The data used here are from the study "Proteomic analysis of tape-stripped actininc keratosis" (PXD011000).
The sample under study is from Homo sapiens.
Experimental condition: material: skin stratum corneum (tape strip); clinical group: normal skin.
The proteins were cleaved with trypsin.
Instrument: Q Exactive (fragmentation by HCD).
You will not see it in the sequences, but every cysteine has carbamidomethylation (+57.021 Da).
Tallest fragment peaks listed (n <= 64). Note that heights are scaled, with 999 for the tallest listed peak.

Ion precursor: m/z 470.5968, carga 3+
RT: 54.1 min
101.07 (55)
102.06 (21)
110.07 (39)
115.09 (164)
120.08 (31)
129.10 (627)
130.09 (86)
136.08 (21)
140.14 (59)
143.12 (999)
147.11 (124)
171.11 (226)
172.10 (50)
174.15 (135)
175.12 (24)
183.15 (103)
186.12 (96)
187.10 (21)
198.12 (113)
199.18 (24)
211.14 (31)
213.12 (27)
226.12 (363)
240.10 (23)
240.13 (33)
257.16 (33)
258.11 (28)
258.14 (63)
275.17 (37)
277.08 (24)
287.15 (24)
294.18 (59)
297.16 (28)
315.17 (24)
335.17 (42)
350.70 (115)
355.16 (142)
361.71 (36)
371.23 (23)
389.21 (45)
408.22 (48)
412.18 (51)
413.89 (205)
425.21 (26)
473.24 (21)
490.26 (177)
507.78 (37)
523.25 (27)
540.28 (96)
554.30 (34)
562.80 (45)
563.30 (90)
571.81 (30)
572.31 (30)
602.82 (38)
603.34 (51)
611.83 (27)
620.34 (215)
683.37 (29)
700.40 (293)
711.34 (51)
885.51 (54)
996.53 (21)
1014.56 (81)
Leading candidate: AVPQEGKPITNQK
How sure: confident, 99%
Chemical formula: C61H104N18O20
Monoisotopic mass: 1408.7674 Da
Intensity explained: 83%
Bond coverage: 10 of 12
From protein: Bleomycin hydrolase (BLMH, Q13867)
Cleavage: one end was not made by the enzyme
Order not fixed by the main ion series: A1-V2, G6-K7
Marked peaks: 143.12 (a2); 129.10 (y1-H2O); 226.12 (internal PQ); 700.40 (y6); 171.11 (b2); 620.34 (y11²⁺); 413.89 (y11³⁺); 490.26 (y4); 355.16 (internal PQE); 147.11 (y1); 350.70 (y6²⁺); 198.12 (internal PQ-CO); 183.15 (internal PI-CO); 540.28 (internal PQEGK); 186.12 (internal GK); 563.30 (y10-NH3²⁺); 130.09 (y1-NH3); 1014.56 (y9); 258.14 (y2-NH3); 101.07 (Imm-Q); 885.51 (y8); 603.34 (y5); 412.18 (internal PQEG); 562.80 (y10-H2O²⁺); 389.21 (y3); 275.17 (y2); 507.78 (y9²⁺); 554.30 (internal PITNQ); 257.16 (y2-H2O); 211.14 (internal PI); 572.31 (y10²⁺+i); 571.81 (y10²⁺); 683.37 (y6-NH3); 258.11 (internal QE); 297.16 (internal EGK-H2O); 611.83 (y11-NH3²⁺); 315.17 (internal EGK); 240.10 (internal QE-H2O); 102.06 (Imm-E); 473.24 (y4-NH3)